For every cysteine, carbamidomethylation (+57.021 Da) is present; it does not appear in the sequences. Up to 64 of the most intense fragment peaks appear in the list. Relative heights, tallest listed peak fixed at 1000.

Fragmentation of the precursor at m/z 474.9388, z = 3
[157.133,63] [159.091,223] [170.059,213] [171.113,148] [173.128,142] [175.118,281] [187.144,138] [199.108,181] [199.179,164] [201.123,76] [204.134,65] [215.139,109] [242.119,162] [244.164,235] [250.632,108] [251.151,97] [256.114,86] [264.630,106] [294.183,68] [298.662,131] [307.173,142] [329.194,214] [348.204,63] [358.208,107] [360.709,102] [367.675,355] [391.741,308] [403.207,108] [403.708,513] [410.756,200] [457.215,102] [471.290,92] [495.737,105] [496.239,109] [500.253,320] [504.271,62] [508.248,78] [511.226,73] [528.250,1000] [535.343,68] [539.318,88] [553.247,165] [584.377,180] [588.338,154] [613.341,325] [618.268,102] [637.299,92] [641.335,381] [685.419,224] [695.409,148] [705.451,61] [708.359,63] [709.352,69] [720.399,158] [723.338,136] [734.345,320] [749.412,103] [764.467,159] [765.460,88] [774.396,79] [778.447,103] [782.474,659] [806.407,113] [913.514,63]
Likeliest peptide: GRDQALPTLLNPK
Assignment confidence: 0.99
Modified residues: none
Chemical formula: C62H107N19O19
Error: -3.2 ppm
Matched intensity: 41%
Residues the ladder does not order: G1-Q4, P12-K13
Labelled peaks:
244.164: y2+
256.114: b5-NH3++
264.630: b5++
358.208: y3+
391.741: y7++
457.215: b4+
471.290: y4+
500.253: a5+
511.226: b5-NH3+
528.250: b5+
539.318: y10-NH3++
584.377: y5+
613.341: a6+
641.335: b6+
685.419: y6+
764.467: y7-H2O+
765.460: y7-NH3+
782.474: y7+

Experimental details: In terms of species, the sample is from Cricetulus griseus. Sample details: strain: CHO-K1 (monoclonal antibody producing); material: cells; medium: SFM-II; treatment: temperature shift to 31 °C. Proteolytic enzyme: trypsin. Acquisition: HCD on Orbitrap Eclipse.